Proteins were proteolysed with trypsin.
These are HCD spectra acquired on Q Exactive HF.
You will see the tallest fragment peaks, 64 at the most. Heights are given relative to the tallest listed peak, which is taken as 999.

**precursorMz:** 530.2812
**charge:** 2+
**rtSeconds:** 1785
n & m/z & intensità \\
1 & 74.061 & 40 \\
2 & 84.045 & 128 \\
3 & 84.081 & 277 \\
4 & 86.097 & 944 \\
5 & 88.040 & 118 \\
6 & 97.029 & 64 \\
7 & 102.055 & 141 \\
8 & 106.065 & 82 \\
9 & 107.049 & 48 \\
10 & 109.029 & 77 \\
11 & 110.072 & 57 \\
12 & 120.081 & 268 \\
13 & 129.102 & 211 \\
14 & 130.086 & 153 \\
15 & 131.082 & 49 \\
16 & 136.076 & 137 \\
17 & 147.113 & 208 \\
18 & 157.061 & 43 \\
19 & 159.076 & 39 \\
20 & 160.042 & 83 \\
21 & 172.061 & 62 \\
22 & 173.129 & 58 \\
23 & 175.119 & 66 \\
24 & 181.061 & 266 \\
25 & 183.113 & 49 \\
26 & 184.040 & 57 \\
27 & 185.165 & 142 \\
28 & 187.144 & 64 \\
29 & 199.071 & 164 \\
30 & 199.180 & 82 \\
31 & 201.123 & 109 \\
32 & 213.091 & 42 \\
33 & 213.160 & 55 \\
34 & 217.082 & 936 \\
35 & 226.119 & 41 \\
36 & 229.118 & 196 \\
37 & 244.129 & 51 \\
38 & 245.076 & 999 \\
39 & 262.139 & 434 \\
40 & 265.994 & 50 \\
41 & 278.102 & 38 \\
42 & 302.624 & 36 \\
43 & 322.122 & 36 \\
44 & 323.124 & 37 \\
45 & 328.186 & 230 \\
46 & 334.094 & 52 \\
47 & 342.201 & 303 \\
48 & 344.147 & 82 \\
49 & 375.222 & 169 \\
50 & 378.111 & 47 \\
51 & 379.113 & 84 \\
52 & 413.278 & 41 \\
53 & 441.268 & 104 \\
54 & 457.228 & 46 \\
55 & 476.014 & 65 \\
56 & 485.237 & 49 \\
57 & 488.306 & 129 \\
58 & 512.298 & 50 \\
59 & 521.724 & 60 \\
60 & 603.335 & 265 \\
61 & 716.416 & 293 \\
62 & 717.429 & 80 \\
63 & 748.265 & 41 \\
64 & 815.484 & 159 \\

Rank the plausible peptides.
DEVIDLIDK
Match probability: 99%

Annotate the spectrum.
imm(E-H2O) 84.045; imm(K-NH3) 84.081; imm(L/I) 86.097; a1 88.040; imm(E) 102.055; y1-H2O 129.102; y1-NH3 130.086; y1 147.113; internal VI-CO 185.165; internal EV-CO 201.123; internal VI 213.160; a2 217.082; internal EV 229.118; y2-H2O 244.129; b2 245.076; y2 262.139; internal VID 328.186; internal EVI 342.201; b3 344.147; y3 375.222; internal VIDL 441.268; b4 457.228; y4 488.306; y5 603.335; y6 716.416; y7 815.484

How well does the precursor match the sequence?
Computed m/z 530.2821, giving -1.6 ppm error.

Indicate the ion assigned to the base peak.
The ion at m/z 245.076 is b2, corresponding to the first 2 residues (DE), charge 1+.